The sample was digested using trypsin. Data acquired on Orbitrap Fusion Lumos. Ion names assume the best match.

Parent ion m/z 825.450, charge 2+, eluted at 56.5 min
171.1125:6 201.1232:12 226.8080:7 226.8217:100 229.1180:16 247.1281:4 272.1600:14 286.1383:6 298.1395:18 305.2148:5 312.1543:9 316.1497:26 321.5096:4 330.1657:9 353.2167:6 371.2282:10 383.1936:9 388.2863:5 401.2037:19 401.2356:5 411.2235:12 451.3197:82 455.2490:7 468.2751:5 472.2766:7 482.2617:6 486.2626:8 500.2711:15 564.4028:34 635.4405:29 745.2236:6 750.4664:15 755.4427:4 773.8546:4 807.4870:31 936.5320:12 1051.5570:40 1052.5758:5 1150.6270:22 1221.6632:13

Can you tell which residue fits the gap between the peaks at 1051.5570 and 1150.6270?
It works out to 99.0700, which fits valine (V) (residue mass 99.0684).

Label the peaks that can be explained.
171.1125 (int. AV), 201.1232 (a2), 229.1180 (b2), 272.1600 (int. SLA), 286.1383 (int. AVD), 298.1395 (b3-18), 305.2148 (tag ion), 312.1543 (int. ESL-18), 316.1497 (b3), 330.1657 (int. ESL), 371.2282 (int. SLAV), 401.2037 (int. ESLA), 411.2235 (b4-18), 451.3197 (y1), 472.2766 (a5), 482.2617 (b5-18), 500.2711 (b5), 564.4028 (y2), 635.4405 (y3), 750.4664 (y4), 807.4870 (y5), 936.5320 (y6), 1051.5570 (y7), 1150.6270 (y8), 1221.6632 (y9)

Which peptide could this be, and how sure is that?
VESLAVDEGDAIK(tmtpro) (confident)

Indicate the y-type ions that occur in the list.
y1, y2, y3, y4, y5, y6, y7, y8 and y9.